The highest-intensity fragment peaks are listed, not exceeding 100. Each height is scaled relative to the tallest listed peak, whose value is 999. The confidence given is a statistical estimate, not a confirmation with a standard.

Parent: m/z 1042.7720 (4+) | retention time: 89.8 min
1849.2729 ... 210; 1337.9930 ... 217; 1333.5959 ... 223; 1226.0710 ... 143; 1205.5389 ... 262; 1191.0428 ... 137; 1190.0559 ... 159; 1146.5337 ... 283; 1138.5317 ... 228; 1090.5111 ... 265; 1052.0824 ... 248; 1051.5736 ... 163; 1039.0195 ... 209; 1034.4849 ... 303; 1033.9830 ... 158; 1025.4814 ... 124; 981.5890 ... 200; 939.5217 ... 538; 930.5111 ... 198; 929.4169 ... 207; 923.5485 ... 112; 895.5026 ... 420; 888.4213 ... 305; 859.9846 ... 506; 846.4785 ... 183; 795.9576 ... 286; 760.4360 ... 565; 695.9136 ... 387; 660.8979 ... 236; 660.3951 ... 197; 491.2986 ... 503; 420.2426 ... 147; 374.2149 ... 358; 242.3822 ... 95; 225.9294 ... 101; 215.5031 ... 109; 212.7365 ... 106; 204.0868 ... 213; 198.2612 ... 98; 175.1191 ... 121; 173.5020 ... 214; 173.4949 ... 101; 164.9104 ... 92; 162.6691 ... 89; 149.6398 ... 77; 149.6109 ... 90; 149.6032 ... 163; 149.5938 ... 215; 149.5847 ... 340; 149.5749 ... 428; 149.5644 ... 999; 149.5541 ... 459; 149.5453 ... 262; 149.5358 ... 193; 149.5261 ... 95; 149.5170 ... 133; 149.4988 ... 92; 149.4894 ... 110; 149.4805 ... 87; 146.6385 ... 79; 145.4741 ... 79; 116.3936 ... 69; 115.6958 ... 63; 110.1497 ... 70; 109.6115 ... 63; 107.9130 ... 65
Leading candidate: (+304.21)-DEK(+304.21)PIQAEAQASPGAPINQSGHQDTTGPGSTDAQR [90%]
Molecular formula: C161[13C]14H281N49[15N]4O64
Mass error: -3.0 ppm
Explained intensity: 46%
Backbone bonds with an ion: 16 of 34
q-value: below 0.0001
Taxon: Mus musculus
Labelled peaks: y1 175.1191; y3 374.2149; y9 888.4213; y11 1090.5111; y12 1205.5389; y13 1333.5959; y20(2+) 1033.9830; y23(2+) 1146.5337; y24(2+) 1190.0559; b1 420.2426; b3 981.5890; b3(2+) 491.2986; b6(2+) 660.3951; b7(2+) 695.9136; b8(2+) 760.4360; b9(2+) 795.9576; b10(2+) 859.9846; b11(2+) 895.5026; b15(2+) 1051.5736; b12-NH3(2+) 930.5111; b6(2+)+i 660.8979; y20(2+)+i 1034.4849; b15(2+)+i 1052.0824

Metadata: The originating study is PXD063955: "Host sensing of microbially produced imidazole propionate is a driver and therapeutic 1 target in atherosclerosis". The sample analysed here came from Mus musculus. Protein cleavage by trypsin. Data were collected with HCD fragmentation on Orbitrap Fusion.